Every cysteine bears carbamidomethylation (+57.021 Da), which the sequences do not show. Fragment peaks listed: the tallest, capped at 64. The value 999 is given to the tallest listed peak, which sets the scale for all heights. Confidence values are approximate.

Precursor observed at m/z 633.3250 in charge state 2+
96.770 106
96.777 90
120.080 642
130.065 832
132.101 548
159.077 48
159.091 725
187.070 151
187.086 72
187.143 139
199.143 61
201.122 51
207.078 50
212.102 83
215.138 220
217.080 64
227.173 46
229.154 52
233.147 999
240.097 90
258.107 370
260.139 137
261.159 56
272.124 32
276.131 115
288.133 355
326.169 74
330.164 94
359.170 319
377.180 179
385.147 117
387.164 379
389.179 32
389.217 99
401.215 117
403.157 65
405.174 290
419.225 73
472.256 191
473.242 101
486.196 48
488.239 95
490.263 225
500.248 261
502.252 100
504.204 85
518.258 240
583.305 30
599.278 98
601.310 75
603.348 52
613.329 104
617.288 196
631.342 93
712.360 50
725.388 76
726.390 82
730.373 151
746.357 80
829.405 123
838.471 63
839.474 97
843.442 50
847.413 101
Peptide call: EGAFILDTWTL - secure, 99%
Mods: none
Formula: C60H88N12O18
Calculated monoisotopic mass: 1264.6340 Da
Precursor mass error: +1.2 ppm
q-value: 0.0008
Observed mass: 1264.635 Da
Annotation: 120.080: Imm-F; 132.101: y1; 159.077: a2; 159.091: Imm-W; 187.070: b2; 215.138: y2-H2O; 217.080: int. DT; 227.173: int. IL; 233.147: y2; 240.097: b3-H2O; 258.107: b3; 260.139: int. TW-CO; 261.159: int. FI; 276.131: int. GAF; 288.133: int. TW; 330.164: int. LDT; 377.180: a4; 385.147: int. DTW-H2O; 387.164: b4-H2O; 389.179: int. TWT; 389.217: int. GAFI; 401.215: y3-H2O; 403.157: int. DTW; 405.174: b4; 419.225: y3; 490.263: a5; 500.248: b5-H2O; 504.204: int. DTWT; 518.258: b5; 603.348: a6; 613.329: b6-H2O; 617.288: y5-H2O; 631.342: b6; 730.373: y6-H2O; 829.405: b8-H2O; 847.413: b8

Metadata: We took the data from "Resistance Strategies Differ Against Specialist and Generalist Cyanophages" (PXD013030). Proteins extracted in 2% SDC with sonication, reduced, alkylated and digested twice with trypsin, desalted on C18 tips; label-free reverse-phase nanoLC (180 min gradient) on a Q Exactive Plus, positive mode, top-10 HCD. Recorded for this sample: organism: Synechococcus; treatment: cyanophage infection. Protein cleavage by trypsin. Peptides were fragmented with HCD.